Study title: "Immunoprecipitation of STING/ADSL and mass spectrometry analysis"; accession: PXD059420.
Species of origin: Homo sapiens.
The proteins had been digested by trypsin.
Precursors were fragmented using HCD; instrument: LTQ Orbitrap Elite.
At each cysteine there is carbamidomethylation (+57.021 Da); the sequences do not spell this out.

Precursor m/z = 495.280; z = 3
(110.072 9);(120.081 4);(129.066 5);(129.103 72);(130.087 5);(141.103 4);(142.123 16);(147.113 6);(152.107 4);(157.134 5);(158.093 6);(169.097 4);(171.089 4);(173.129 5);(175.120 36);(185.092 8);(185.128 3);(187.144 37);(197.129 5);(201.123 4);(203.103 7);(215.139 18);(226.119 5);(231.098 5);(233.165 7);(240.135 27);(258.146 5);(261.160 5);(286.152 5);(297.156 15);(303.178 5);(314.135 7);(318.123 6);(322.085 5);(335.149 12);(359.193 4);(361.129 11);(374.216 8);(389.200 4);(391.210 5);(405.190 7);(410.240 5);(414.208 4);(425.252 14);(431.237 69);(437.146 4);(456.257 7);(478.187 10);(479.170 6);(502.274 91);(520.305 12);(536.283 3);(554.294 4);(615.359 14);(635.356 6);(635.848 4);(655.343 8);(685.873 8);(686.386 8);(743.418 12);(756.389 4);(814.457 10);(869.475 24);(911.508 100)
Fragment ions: 175.120 y1 +R; 303.178 y2 +Q; 374.216 y3 +A; 431.237 y4 +G; 502.274 y5 +A; 615.359 y6 +I; 743.418 y8 +GA; 814.457 y9 +A; 911.508 y10 +P; 456.257 y10 2+; 520.305 y11 2+ +K; 635.356 y13 2+ +TE; 685.873 y14 2+ +T; 215.139 b2 +IT; 869.475 b9; 158.093 y1-NH3; 286.152 y2-NH3; 414.208 y4-NH3; 197.129 b2-H2O; 391.210 b8-NH3 2+; 187.144 a2; 129.066 int(AG); 141.103 int(PA-CO); 157.134 int(AI-CO); 169.097 int(PA); 185.092 int(TT-H2O); 185.128 int(AI); 203.103 int(TT); 226.119 int(PAG); 231.098 int(TE); 240.135 int(EK-H2O); 258.146 int(EK); 297.156 int(PAGA); 359.193 int(TEK); 410.240 int(PAGAI)
Proposed sequence: ITTEKPAGAIAGAQR [99%]
Formula: C63H110N20O21
Calculated mass: 1482.8154 Da
Backbone bonds with an ion: 12 of 14
From protein: Inhibitor of nuclear factor kappa-B kinase subunit epsilon (IKBKE, Q14164)
Location: 237-251
Taxon: Homo sapiens
Order not shown by the fragments: T3-E4, G8-A9